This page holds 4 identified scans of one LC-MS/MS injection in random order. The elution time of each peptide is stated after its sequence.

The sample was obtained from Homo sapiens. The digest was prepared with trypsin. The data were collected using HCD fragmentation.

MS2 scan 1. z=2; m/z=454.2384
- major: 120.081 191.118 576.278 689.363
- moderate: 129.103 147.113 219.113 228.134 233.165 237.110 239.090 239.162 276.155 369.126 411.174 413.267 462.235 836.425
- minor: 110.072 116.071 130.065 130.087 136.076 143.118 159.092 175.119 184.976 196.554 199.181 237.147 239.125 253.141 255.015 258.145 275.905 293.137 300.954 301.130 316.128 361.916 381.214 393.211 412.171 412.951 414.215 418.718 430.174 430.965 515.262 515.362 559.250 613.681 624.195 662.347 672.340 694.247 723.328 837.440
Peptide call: AFLNWEK (confidence 99%)
Matched peaks:
mz,ion
689.36,y5
191.12,a2
120.08,Imm-F
576.28,y4
219.11,b2
462.24,y3
836.43,y6
129.10,y1-H2O
228.13,int LN
276.16,y2
147.11,y1
159.09,Imm-W
130.09,y1-NH3
414.22,int LNW
258.15,y2-H2O
301.13,int NW
672.34,y5-NH3
418.72,y6^2+
430.17,int NWE
559.25,y4-NH3
316.13,int WE
RT: 37.5 min

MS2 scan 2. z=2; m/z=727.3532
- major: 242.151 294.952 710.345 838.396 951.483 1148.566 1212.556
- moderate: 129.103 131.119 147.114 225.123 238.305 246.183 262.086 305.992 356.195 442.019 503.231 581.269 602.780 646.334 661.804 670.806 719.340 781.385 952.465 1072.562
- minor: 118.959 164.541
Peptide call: IQNM[Oxidation]LGNYEEVK (confidence 99%)
Matched peaks:
mz,ion
1212.56,y10
838.40,y7
1148.57,y10-CH4SO
951.48,y8
242.15,b2
356.20,b3
661.80,y11-H2O^2+
503.23,b4
781.39,y6
262.09,int NM[Oxidation]
670.81,y11^2+
129.10,y1-H2O
246.18,y2
225.12,b2-NH3
147.11,y1
RT: 30.2 min

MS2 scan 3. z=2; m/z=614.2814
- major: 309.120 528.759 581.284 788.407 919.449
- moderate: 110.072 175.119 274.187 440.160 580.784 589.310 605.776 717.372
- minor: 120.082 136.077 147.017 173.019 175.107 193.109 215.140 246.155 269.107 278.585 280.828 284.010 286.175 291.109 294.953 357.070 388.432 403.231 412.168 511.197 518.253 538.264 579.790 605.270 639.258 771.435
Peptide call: [Acetyl]-EHMAQWEVR (confidence 99%)
Matched peaks:
mz,ion
788.41,y6
309.12,b2
919.45,y7
528.76,y8^2+
110.07,Imm-H
175.12,y1
717.37,y5
274.19,y2
440.16,b3
589.31,y4
605.78,parent-NH3^2+
511.20,b4
639.26,b5
291.11,b2-H2O
269.11,int HM
403.23,y3
412.17,a3
RT: 33.8 min

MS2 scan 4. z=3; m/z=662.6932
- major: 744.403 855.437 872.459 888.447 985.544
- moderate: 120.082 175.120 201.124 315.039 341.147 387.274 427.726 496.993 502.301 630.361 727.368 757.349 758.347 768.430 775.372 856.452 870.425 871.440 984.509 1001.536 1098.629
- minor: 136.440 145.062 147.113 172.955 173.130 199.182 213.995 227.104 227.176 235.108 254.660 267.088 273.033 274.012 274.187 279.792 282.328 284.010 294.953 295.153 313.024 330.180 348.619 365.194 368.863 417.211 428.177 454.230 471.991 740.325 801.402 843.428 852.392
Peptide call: LSFSPENILIQNQDIVR (confidence 99%)
Matched peaks:
mz,ion
872.46,y7
985.54,y8
744.40,y6
855.44,y7-NH3
888.45,b8
1098.63,y9
502.30,y4
775.37,b7
120.08,Imm-F
758.35,b7-NH3
427.73,y7-H2O^2+
630.36,y5
175.12,y1
341.15,int PEN
1001.54,b9
984.51,b9-NH3
757.35,b7-H2O
727.37,y6-NH3
201.12,b2
387.27,y3
274.19,y2
173.13,a2
454.23,int PENI
227.10,int PE
428.18,int SPEN
417.21,b4-H2O
235.11,int SF
330.18,b3-H2O
227.18,int IL
199.18,int IL-CO
RT: 48.8 min